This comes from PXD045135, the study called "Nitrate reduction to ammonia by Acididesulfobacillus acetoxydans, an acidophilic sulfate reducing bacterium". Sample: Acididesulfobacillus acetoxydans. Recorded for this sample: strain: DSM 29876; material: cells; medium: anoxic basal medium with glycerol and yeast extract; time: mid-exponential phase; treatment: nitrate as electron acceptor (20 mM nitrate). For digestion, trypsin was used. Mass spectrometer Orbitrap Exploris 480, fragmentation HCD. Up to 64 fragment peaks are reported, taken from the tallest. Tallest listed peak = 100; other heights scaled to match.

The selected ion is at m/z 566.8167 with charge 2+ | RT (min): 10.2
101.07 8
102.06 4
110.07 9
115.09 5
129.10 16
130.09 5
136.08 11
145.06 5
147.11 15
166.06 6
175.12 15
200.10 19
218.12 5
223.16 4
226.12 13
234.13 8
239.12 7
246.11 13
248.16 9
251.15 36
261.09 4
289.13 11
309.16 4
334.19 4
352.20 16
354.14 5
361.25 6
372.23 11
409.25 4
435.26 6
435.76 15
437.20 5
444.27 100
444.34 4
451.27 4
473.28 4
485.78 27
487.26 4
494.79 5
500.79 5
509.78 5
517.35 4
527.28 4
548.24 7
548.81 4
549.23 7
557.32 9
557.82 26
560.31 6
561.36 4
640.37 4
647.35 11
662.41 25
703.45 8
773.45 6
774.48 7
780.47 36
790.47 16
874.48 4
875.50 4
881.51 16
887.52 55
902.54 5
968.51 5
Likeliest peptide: SGTPQTTVLTK (almost certain)
Calculated mass: 1131.6136 Da
Explained intensity: 54%
Bond coverage: 8 of 10
From protein: Small acid-soluble spore protein, alpha/beta-type, conserved site (DEACI_0550, A0A8S0W237)
Precursor neutral mass: 1131.619 Da
Residues whose order the peaks leave open: S1-G2, T7-V8
Matched peaks:
101.07 8 Q immonium
102.06 4 ?
110.07 9 ?
115.09 5 ?
129.10 16 y1-H2O
130.09 5 y1-NH3
136.08 11 ?
145.06 5 b2
147.11 15 y1
166.06 6 ?
175.12 15 ?
200.10 19 ?
218.12 5 a3
223.16 4 ?
226.12 13 int. PQ
234.13 8 ?
239.12 7 ?
246.11 13 b3
248.16 9 y2
251.15 36 ?
261.09 4 ?
289.13 11 ?
309.16 4 ?
334.19 4 ?
352.20 16 ?
354.14 5 ?
361.25 6 y3
372.23 11 ?
409.25 4 ?
435.26 6 y8-H2O²⁺
435.76 15 y8-NH3²⁺
437.20 5 ?
444.27 100 y8²⁺
444.34 4 ?
451.27 4 ?
473.28 4 ?
485.78 27 y9-H2O²⁺
487.26 4 ?
494.79 5 y9²⁺
500.79 5 ?
509.78 5 ?
517.35 4 ?
527.28 4 int. PQTTV
548.24 7 ?
548.81 4 ?
549.23 7 ?
557.32 9 ?
557.82 26 precursor-H2O²⁺
560.31 6 ?
561.36 4 y5
640.37 4 int. PQTTVL
647.35 11 ?
662.41 25 y6
703.45 8 ?
773.45 6 y7-NH3
774.48 7 ?
780.47 36 ?
790.47 16 y7
874.48 4 ?
875.50 4 ?
881.51 16 ?
887.52 55 y8
902.54 5 ?
968.51 5 b10-H2O
Likely co-fragmented peptide: LHTPPLTPQK, 2+, precursor 566.33. Ions: b2 = 251.15, b3 = 352.20, y3 = 372.23, y7 = 780.47, y8 = 881.51